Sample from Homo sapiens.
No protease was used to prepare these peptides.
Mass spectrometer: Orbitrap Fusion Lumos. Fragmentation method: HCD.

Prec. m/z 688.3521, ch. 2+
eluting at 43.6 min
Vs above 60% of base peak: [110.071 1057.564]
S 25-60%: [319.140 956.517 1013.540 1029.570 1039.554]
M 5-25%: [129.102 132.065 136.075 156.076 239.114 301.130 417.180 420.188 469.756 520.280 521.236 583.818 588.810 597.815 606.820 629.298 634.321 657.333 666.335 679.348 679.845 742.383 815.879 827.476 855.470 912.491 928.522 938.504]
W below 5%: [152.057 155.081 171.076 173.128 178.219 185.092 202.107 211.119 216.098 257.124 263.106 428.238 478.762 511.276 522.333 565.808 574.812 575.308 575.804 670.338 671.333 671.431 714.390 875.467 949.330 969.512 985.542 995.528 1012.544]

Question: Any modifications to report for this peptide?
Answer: None to report.

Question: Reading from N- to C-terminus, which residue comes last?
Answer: Tyrosine, i.e. Y.

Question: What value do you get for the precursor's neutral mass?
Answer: The calculation (m/z − 1.00728) × 2 returns 1374.690 Da.

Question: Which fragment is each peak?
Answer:
- y2, 319.140
- y3, 420.188
- y4, 521.236
- y5, 634.321
- y8, 875.467
- b2, 216.098
- b6, 629.298
- b7, 742.383
- b8, 855.470
- b8^2+, 428.238
- b9, 956.517
- b9^2+, 478.762
- b10, 1057.564
- b11^2+, 597.815
- y2-18, 301.130
- b9-18, 938.504
- b9-18^2+, 469.756
- b10-18, 1039.554
- b10-18^2+, 520.280
- b11-18^2+, 588.810
- a7, 714.390
- a8, 827.476
- a9, 928.522
- a10, 1029.570
- parent-18^2+, 679.348
- parent-17^2+, 679.845
- internal TH-28, 211.119
- internal TH, 239.114
- immonium H, 110.071
- immonium Y, 136.075

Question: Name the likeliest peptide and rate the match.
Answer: NTERGALLTTHY [99%]

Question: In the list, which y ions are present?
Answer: y2, y3, y4, y5 and y8.

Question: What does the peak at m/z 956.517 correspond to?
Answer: m/z 956.517 = b9; the first 9 residues (NTERGALLT), charge 1+.